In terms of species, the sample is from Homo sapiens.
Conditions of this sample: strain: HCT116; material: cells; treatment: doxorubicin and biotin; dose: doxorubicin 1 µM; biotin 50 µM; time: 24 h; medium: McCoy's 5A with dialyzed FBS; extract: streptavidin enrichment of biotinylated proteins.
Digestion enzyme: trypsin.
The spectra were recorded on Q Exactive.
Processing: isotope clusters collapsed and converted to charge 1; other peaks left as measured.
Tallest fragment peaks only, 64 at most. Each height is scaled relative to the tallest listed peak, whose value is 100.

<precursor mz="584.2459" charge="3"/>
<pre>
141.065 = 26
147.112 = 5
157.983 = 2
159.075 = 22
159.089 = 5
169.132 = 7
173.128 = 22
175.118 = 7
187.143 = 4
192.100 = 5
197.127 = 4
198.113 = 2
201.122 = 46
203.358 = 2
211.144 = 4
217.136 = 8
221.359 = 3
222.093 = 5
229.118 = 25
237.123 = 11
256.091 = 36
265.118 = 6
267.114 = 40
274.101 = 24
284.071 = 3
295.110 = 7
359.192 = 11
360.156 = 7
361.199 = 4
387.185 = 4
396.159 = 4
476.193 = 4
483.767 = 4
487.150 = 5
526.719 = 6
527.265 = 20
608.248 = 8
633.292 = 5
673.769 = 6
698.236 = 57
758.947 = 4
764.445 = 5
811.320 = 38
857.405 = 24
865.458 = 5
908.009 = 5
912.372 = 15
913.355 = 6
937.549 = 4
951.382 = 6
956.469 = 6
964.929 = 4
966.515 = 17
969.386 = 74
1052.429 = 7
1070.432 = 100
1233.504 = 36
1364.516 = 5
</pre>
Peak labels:
y1: 175.118
y2: 361.199
y4: 698.236
y5: 811.320
y6: 912.372
y7: 969.386
y8: 1070.432
y9: 1233.504
b2: 159.075
b3: 274.101
b4: 387.185
y7-H2O: 951.382
y7-H2O(2+): 476.193
y8-H2O: 1052.429
y8-H2O(2+): 526.719
y9-H2O(2+): 608.248
y10-H2O(2+): 673.769
b2-H2O: 141.065
b3-H2O: 256.091
a4: 359.192
int(DI-CO): 201.122
int(DI): 229.118
int(YT-CO): 237.123
int(YT): 265.118
int(MY-CO): 267.114
int(MY): 295.110
int(DIM): 360.156
int(MYT): 396.159
imm W: 159.089
Suggested sequence: GTDIMYTGTLDC[Cysteinyl]WR - probable, 90%
Formula: C73H111N19O25S3; Theoretical neutral mass: 1749.7161 Da; Precursor error: -0.1 ppm; Backbone bonds with an ion: 11 of 13; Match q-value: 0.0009; From protein: ADP/ATP translocase 2 (SLC25A5, P05141); Protein positions: 246-259; Taxon: Homo sapiens